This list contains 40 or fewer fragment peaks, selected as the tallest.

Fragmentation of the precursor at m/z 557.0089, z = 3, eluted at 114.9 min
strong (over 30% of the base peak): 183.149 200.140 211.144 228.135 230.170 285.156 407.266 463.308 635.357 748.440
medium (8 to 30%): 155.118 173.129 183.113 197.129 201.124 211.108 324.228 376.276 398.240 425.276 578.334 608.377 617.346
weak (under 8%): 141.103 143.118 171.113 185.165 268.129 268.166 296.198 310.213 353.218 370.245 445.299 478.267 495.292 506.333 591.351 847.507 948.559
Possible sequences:
* NLGIPIITVLGDSK[TMT6plex] | 99%
PTMs: a TMT 6/10/11-plex tag on K14
Molecular formula: C73[13C]4H134N17[15N]O22
Source protein: Cytoskeleton-associated protein 5 (CKAP5, Q14008)
Position in protein: 941-954
Taxon: Homo sapiens
Explained peaks: 635.357: y4, 228.135: b2, 463.308: y2, 200.140: a2, 211.144: int. IP, 183.149: int. IP-CO, 285.156: b3, 748.440: y5, 230.170: cleaved tag, 578.334: y3, 376.276: y1, 324.228: int. IPI, 183.113: int. TV-H2O, 398.240: b4, 211.108: b2-NH3, 425.276: int. PIIT, 608.377: b6, 201.124: int. TV, 173.129: int. TV-CO, 617.346: y4-H2O, 495.292: b5, 948.559: y7, 370.245: a4, 171.113: int. LG, 143.118: int. LG-CO, 445.299: y2-H2O, 268.129: b3-NH3, 591.351: b6-NH3, 268.166: int. GIP, 847.507: y6, 478.267: b5-NH3

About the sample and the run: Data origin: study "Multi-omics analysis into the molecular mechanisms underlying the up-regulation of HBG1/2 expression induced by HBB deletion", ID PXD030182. Species sampled: Homo sapiens. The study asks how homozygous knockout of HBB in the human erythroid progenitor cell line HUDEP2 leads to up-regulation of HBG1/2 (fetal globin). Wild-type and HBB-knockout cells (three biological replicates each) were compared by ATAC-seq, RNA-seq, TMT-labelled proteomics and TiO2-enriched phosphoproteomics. The sample: strain: HUDEP2; material: cells; mixed conditions: wild type and HBB knockout. The digest was prepared with trypsin. Measured on LTQ Orbitrap (HCD).